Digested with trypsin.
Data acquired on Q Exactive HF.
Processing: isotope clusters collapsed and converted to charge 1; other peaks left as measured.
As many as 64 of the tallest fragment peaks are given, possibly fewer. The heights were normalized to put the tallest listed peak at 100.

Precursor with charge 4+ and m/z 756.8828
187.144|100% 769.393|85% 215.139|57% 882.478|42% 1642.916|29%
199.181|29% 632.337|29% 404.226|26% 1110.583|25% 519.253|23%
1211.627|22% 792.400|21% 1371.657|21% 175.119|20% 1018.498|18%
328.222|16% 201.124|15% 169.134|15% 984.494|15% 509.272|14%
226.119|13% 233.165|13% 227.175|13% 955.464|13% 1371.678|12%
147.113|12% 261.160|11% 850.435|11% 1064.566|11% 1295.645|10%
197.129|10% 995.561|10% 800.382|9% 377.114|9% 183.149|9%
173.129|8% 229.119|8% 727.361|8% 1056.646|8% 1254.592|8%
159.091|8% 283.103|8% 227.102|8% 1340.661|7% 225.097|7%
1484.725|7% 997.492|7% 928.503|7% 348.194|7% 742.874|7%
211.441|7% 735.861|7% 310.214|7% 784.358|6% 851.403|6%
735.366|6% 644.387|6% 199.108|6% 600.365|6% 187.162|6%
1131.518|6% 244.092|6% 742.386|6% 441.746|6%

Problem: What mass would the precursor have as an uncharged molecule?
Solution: 3023.502 Da, calculated as (m/z − 1.00728) × 4.

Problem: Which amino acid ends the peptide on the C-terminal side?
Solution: Arginine, symbol R.

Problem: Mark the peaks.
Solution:
* 187.144 = a2
* 769.393 = y6
* 215.139 = b2
* 882.478 = y7
* 199.181 = internal-LL-28
* 632.337 = y5
* 404.226 = y3
* 1110.583 = y9
* 519.253 = y4
* 1211.627 = b11
* 175.119 = y1
* 328.222 = b3
* 201.124 = internal-LD-28
* 233.165 = internal-FL-28
* 227.175 = internal-LL
* 1371.678 = y11
* 261.160 = internal-FL
* 1064.566 = b10
* 197.129 = b2-18
* 995.561 = y8
* 377.114 = internal-C(cam)TD
* 229.119 = internal-LD
* 727.361 = y12-17^2+
* 225.097 = internal-SH
* 735.861 = y12^2+
* 310.214 = b3-18
* 244.092 = internal-DQ
* 441.746 = y7^2+

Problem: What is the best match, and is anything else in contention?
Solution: TLLIVSHDQGFLDDVC(cam)TDIIHLDTQR (confidence 0.99)

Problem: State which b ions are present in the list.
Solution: b2, b3, b10 and b11.

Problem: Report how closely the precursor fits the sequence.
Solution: A theoretical m/z of 756.8828 puts the error at 0.0 ppm.